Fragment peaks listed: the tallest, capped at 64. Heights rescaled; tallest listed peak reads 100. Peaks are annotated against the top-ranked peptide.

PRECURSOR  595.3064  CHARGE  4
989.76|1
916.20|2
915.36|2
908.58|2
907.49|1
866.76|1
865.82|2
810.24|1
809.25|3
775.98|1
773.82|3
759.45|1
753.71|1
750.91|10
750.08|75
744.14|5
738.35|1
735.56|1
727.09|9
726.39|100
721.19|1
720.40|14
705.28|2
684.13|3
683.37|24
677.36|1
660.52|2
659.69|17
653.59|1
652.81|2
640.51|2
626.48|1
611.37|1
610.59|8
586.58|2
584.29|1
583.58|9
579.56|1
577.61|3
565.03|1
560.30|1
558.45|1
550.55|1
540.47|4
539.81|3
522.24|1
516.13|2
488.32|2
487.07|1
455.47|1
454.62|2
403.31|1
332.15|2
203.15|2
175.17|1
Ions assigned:
y11^2 583.58
y14^2 773.82
y14^3 516.13
y15^2 809.25
y15^3 539.81
y16^2 865.82
y16^3 577.61
y17^2 915.36
y17^3 610.59
y18^3 659.69
y19^3 683.37
y20^3 726.39
y21^3 750.08
y20-18^3 or y20-17^3 720.40
Sequences that fit:
  MAEAFVLAHELGHAGHFTLAQK (confidence 0.99)
Formula: C108H164N30O29S
Monoisotopic mass: 2377.2001 Da
Precursor error: -1.5 ppm
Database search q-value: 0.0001
Observed mass: 2377.196 Da
Order not fixed by the main ion series: H9-L11, G12-K22

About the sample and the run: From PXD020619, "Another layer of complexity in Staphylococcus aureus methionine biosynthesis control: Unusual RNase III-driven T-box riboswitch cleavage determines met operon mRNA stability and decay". The sample is from Staphylococcus aureus subsp. aureus str. Newman. Sample conditions: strain: Newman; material: cells; medium: chemically defined medium without methionine; treatment: methionine addition after methionine deprivation; dose: 10 mM methionine; time: 240 min after methionine addition; method: Orbitrap Elite, label-free. Digest: trypsin. Tandem mass spectra were obtained by CID. MS2 resolution: low (0.5 m/z tolerance).